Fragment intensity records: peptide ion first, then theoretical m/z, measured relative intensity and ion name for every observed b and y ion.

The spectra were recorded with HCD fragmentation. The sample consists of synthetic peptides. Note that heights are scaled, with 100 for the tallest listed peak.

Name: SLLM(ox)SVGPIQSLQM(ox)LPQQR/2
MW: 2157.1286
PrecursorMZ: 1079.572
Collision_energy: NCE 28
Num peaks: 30
175.119 10 y1
201.123 4 b2
303.178 6 y2
314.207 13 b3
431.236 3 y3
461.243 17 b4
528.289 100 y4
548.275 8 b5
641.373 18 y5
647.343 12 b6
704.365 8 b7
727.893 2 y12++
756.404 8 y13++
788.408 12 y6
805.938 2 y14++
849.454 3 y15++
914.502 5 b9
916.467 18 y7
922.971 5 y16++
979.514 3 y17++
1029.551 8 y8
1042.560 3 b10
1116.583 15 y9
1244.642 16 y10
1454.778 19 y12
1511.800 41 y13
1517.770 1 b14
1610.868 3 y14
1630.854 3 b15
1697.900 4 y15

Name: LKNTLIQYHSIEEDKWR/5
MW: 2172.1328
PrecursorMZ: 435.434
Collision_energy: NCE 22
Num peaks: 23
229.142 1 b4++
245.150 2 y3++
285.684 5 b5++
302.664 6 y4++
361.198 2 y2
367.185 2 y5++
400.532 2 y9+++
454.886 6 y10+++
457.277 11 b4
488.248 1 y7++
489.293 1 y3
497.572 15 y11+++
531.764 6 y8++
535.267 100 y12+++
570.361 9 b5
572.962 3 y13+++
600.294 8 y9++
604.320 1 y4
681.826 20 y10++
733.363 1 y5
745.855 6 y11++
862.405 1 y6
1062.521 1 y8

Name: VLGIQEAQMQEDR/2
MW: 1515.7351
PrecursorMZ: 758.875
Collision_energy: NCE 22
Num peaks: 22
175.119 5 y1
213.160 18 b2
270.181 26 b3
290.146 5 y2
383.265 24 b4
419.188 11 y3
511.324 18 b5
547.247 18 y4
567.746 18 y9++
624.288 8 y10++
640.366 5 b6
652.799 29 y11++
678.288 26 y5
709.341 21 y12++
711.404 13 b7
806.346 26 y6
839.462 13 b8
877.383 37 y7
1006.426 53 y8
1098.561 5 b10
1134.484 100 y9
1304.590 37 y11

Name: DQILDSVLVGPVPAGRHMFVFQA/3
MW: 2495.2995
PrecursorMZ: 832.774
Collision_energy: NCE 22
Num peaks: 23
218.114 4 y2
244.093 100 b2
357.177 59 b3
365.182 6 y3
470.261 17 b4
585.288 7 b5
630.819 9 y11++
672.320 6 b6
728.880 13 y13++
757.390 64 y14++
771.388 9 b7
806.924 36 y15++
863.466 51 y16++
884.472 9 b8
913.001 16 y17++
956.517 25 y18++
983.541 9 b9
1014.030 51 y19++
1066.570 3 b20++
1070.572 72 y20++
1127.114 45 y21++
1140.104 4 b21++
1260.631 4 y11

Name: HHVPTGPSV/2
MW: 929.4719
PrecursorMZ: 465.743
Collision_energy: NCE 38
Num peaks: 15
118.086 10 y1
205.118 9 y2
236.127 2 b4++
275.125 90 b2
286.651 1 b5++
302.171 25 y3
315.161 5 b6++
359.193 7 y4
363.688 3 b7++
374.194 100 b3
460.240 2 y5
557.293 6 y6
572.294 4 b5
629.315 38 b6
813.400 1 b8